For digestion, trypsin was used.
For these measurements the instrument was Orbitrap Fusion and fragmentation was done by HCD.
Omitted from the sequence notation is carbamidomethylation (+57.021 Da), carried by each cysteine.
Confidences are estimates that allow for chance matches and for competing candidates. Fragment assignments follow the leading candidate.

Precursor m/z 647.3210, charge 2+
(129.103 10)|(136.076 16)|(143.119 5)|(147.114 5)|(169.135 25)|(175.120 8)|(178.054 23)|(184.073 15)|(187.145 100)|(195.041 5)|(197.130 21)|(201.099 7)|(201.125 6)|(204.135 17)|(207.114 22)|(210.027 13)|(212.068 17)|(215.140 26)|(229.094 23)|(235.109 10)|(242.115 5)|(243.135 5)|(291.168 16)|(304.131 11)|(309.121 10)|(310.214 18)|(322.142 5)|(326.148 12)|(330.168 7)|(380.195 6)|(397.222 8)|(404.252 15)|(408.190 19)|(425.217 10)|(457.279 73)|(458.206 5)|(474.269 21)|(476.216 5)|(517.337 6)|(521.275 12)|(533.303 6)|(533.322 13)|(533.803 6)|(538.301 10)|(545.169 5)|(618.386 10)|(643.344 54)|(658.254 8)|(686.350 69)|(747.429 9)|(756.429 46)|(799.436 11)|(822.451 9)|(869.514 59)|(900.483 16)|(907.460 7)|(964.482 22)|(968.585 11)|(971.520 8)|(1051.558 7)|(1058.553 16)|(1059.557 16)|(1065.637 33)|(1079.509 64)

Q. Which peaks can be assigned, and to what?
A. 129.103 [y1-H2O] | 147.114 [y1] | 187.145 [a2] | 197.130 [b2-H2O] | 204.135 [y2] | 215.140 [b2] | 291.168 [y3] | 330.168 [b3] | 404.252 [y4] | 517.337 [y5] | 618.386 [y6] | 658.254 [b6-H2O] | 747.429 [y7] | 907.460 [y8] | 964.482 [y9] | 1079.509 [y10]

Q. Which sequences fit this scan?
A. TLDGCETILSGK (99%)
Likely interfering peptide: AYSATIPDGIER, charge 2, m/z 646.83; its peaks: 175.120 [y1] | 235.109 [b2] | 322.142 [b3] | 474.269 [y4] | 686.350 [y6] | 799.436 [y7] | 900.483 [y8] | 971.520 [y9] | 1058.553 [y10]